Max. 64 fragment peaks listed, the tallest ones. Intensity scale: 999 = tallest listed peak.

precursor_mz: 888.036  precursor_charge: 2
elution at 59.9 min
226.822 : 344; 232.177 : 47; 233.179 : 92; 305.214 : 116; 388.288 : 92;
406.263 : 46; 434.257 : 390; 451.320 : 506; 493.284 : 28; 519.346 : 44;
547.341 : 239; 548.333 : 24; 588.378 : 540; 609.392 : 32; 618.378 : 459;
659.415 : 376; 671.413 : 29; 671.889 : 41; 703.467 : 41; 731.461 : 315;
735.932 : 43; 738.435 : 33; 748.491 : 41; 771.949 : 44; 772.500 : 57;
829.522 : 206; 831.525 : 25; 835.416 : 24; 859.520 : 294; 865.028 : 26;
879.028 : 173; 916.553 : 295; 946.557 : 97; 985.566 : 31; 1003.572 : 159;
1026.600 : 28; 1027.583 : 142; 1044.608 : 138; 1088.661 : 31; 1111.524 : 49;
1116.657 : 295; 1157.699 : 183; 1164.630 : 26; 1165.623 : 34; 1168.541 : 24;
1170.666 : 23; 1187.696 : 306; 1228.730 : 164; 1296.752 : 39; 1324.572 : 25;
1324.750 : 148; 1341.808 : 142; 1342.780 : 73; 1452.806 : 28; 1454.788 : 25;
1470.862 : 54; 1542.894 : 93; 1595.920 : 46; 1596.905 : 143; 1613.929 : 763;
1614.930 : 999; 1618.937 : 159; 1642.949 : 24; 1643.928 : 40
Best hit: [+304.2071]-ELALQSGLAHK[+304.2071]
Confidence in the match: confident
Alternative assignments: none
Chemical formula: C67[13C]14H137N17[15N]4O22; Calculated monoisotopic mass: 1774.0598 Da; Share of listed intensity explained: 63%; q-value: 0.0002; Measured neutral mass: 1774.057 Da
Assignments: 305.214 = intact tag | 406.263 = a1 | 434.257 = b1 | 451.320 = y1 | 519.346 = a2 | 547.341 = b2 | 588.378 = y2 | 618.378 = b3 | 659.415 = y3 | 671.413 = y10++ | 703.467 = a4 | 731.461 = b4 | 772.500 = y4 | 829.522 = y5 | 831.525 = a5 | 859.520 = b5 | 879.028 = parent-H2O++ | 916.553 = y6 | 946.557 = b6 | 985.566 = b7-H2O | 1003.572 = b7 | 1026.600 = y7-H2O | 1027.583 = y7-NH3 | 1044.608 = y7 | 1088.661 = a8 | 1116.657 = b8 | 1157.699 = y8 | 1170.666 = b9-NH3 | 1187.696 = b9 | 1228.730 = y9 | 1296.752 = a10 | 1324.750 = b10 | 1341.808 = y10

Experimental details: Digestion of the proteins employed trypsin. The instrument in this experiment was Orbitrap Fusion Lumos.